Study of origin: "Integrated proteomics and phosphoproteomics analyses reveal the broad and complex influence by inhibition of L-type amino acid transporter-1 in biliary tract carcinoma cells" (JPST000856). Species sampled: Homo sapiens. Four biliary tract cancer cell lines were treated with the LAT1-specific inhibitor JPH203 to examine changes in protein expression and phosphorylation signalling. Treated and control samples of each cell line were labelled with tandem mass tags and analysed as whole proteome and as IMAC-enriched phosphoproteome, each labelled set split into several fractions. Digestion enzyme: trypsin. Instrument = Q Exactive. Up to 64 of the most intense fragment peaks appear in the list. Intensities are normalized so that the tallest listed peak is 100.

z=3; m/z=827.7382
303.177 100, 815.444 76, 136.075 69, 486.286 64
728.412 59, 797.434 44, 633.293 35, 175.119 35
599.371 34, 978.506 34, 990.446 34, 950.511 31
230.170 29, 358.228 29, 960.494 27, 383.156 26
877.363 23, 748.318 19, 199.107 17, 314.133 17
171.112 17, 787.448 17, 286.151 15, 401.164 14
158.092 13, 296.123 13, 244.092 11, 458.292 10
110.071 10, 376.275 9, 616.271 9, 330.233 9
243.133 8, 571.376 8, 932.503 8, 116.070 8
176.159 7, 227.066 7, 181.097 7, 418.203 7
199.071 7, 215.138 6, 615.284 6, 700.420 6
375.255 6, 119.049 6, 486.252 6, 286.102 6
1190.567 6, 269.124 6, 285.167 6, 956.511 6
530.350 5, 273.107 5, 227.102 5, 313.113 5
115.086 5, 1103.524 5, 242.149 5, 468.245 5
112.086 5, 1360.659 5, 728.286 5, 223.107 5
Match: [TMT6plex]-QQIESYPTDSILEDQSDQR (confidence 99%)
Modified residues: a TMT 6/10/11-plex tag on the N-terminus; Formula: C101[13C]4H166N27[15N]O41; Calculated mass: 2480.1870 Da; Protein's organism: Homo sapiens; Precursor neutral mass: 2480.193 Da
Marked peaks: 112.086 [R-NH3 immonium]; 136.075 [Y immonium]; 158.092 [y1-NH3+]; 171.112 [int PT-CO]; 175.119 [y1+]; 181.097 [int PT-H2O]; 199.107 [int PT]; 215.138 [int IE-CO]; 230.170 [tag ion]; 242.149 [int QI]; 243.133 [int IE]; 244.092 [int DQ]; 285.167 [y2-H2O+]; 286.151 [y2-NH3+]; 296.123 [int PTD-H2O]; 303.177 [y2+]; 314.133 [int PTD]; 330.233 [a1+]; 358.228 [b1+]; 401.164 [int PTDS]; 418.203 [y3+]; 458.292 [a2+]; 486.286 [b2+]; 571.376 [a3+]; 599.371 [b3+]; 615.284 [y5-H2O+]; 616.271 [y5-NH3+]; 633.293 [y5+]; 700.420 [a4+]; 728.412 [b4+]; 748.318 [y6+]; 787.448 [a5+]; 797.434 [b5-H2O+]; 815.444 [b5+]; 877.363 [y7+]; 950.511 [a6+]; 960.494 [b6-H2O+]; 978.506 [b6+]; 990.446 [y8+]; 1103.524 [y9+]; 1190.567 [y10+]; 1360.659 [b10-H2O+]